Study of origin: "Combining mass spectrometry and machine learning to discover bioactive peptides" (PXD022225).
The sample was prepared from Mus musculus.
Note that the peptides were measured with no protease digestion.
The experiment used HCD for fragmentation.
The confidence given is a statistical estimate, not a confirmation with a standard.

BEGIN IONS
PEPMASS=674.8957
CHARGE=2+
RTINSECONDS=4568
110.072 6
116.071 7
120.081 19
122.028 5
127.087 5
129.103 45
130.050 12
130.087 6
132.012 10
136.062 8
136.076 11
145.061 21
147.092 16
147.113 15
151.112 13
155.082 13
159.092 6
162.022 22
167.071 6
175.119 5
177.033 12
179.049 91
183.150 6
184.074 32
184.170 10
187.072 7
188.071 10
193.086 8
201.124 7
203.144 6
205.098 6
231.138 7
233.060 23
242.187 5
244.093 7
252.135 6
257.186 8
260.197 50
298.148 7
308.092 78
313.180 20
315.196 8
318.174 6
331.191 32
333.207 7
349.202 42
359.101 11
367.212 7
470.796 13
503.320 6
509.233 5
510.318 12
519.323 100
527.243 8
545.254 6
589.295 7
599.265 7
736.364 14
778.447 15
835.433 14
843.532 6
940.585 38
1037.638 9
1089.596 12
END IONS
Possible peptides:
  [Gln->pyro-Glu]-QSLPPGLAVKDLK [99%]
Elemental formula: C62H105N15O18
Theoretical neutral mass: 1347.7762 Da
Precursor error: +0.5 ppm
Annotated peaks: 129.103 [y1-H2O] | 130.087 [y1-NH3] | 147.113 [y1] | 242.187 [y2-H2O] | 252.135 [internal-PPG] | 260.197 [y2] | 470.796 [y9 2+] | 503.320 [y4] | 510.318 [y10-H2O 2+] | 519.323 [y10 2+] | 843.532 [y8] | 940.585 [y9] | 1037.638 [y10] | 1089.596 [b11]